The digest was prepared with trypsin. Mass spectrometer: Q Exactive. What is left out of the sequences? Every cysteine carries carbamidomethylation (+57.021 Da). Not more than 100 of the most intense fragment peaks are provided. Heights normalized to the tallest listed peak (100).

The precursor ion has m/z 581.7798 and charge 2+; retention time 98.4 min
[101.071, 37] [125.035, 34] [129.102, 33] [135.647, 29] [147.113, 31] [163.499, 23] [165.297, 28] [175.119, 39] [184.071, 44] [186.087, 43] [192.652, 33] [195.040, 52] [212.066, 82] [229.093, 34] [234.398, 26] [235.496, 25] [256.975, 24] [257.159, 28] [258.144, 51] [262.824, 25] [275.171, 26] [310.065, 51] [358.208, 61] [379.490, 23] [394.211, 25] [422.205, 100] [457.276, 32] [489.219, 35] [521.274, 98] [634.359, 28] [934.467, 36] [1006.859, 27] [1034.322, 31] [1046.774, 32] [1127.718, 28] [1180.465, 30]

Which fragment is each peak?
y1 = 147.113; y2 = 275.171; y3 = 422.205; y4 = 521.274; y5 = 634.359; y8 = 934.467; b2 = 229.093; y1-18 = 129.102; y2-18 = 257.159; y2-17 = 258.144; y3-64 = 358.208; y4-64 = 457.276; b2-17 = 212.066; imm(Q) = 101.071

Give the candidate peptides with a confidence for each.
NNDGQIVM[+15.9949]QK
Confidence: very high

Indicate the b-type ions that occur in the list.
b2.

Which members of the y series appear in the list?
y1, y2, y3, y4, y5 and y8.